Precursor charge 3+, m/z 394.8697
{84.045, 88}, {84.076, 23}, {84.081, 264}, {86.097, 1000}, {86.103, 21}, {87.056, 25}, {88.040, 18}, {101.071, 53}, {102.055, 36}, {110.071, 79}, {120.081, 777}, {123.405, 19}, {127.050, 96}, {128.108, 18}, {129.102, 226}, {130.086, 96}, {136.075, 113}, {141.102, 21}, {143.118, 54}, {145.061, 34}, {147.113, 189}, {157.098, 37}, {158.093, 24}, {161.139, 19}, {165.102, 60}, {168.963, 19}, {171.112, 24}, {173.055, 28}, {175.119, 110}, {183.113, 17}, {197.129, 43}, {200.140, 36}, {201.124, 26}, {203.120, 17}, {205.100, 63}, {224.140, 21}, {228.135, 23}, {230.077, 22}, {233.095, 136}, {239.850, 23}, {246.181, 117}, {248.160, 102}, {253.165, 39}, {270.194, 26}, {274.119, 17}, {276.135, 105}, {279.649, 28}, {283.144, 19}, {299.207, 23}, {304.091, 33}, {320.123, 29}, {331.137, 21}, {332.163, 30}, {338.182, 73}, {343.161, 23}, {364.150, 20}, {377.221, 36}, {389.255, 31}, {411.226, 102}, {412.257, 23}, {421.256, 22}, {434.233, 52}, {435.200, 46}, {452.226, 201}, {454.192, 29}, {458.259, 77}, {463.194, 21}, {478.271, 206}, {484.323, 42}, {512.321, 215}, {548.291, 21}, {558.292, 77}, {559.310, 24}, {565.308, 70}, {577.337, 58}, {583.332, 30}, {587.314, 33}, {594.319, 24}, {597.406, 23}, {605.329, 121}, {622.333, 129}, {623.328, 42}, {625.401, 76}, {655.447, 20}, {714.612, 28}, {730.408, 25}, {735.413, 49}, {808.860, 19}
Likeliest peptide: GDFQLGLNYR
Probability correct: 0.99
PTMs: none | Calculated mass: 1181.5829 Da | Cleavages seen: 8 of 9
Peak identities: 175.12: y1 | 338.18: y2 | 452.23: y3 | 565.31: y4 | 622.33: y5 | 735.41: y6 | 173.06: b2 | 320.12: b3 | 158.09: y1-17 | 435.20: y3-17 | 145.06: a2 | 143.12: int LG-28 | 171.11: int LG | 200.14: int LN-28 | 228.14: int LN | 276.14: int FQ | 412.26: int QLGL | 84.05: Q-17 immonium | 86.10: L/I immonium | 87.06: N immonium | 88.04: D immonium | 101.07: Q immonium | 120.08: F immonium | 136.08: Y immonium
Likely co-fragmented peptide: KLTDFVTMVK, 3+, precursor 394.56. Ions: 147.11: y1 | 246.18: y2 | 377.22: y3 | 458.26: b4 | 478.27: y4 | 577.34: y5 | 605.33: b5

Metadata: The analysed material came from Maribacter sp. MAR_2009_72. Experimental condition: strain: MAR_2009_72 (DSM 29384); material: cells; medium: HaHa_100V with 0.3 g/L casamino acids; treatment: galactose; dose: 2 g/L; time: harvest at OD600 0.25. Digestion of the proteins employed trypsin. Run on Q Exactive HF, fragmented with HCD.